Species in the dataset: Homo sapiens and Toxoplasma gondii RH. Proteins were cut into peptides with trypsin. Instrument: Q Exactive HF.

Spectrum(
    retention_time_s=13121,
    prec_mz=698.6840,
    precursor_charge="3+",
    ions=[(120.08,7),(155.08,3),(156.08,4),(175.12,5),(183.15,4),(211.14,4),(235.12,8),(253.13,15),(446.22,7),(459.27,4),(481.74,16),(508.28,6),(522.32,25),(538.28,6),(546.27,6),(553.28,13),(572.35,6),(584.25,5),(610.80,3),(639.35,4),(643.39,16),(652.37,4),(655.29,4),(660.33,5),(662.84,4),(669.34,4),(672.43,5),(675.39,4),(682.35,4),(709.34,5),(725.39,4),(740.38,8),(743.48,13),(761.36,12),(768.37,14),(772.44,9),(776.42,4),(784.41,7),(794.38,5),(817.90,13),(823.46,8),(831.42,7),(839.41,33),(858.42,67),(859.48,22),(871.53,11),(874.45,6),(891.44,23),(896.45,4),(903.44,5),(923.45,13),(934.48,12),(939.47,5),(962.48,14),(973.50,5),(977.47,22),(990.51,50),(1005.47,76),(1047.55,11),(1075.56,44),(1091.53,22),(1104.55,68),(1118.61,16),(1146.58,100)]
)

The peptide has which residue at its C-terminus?
Arginine, symbol R.

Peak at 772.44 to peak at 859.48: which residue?
The gap comes to 87.04. The residue that fits is serine (S), residue mass 87.03.

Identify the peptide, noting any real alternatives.
VEDRDTAAFVMSEALNGIR [0.99]

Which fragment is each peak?
120.08  Imm-F
175.12  y1
459.27  y4
572.35  y5
643.39  y6
740.38  y14 2+
772.44  y7
859.48  y8
977.47  a9
990.51  y9
1005.47  b9
1104.55  b10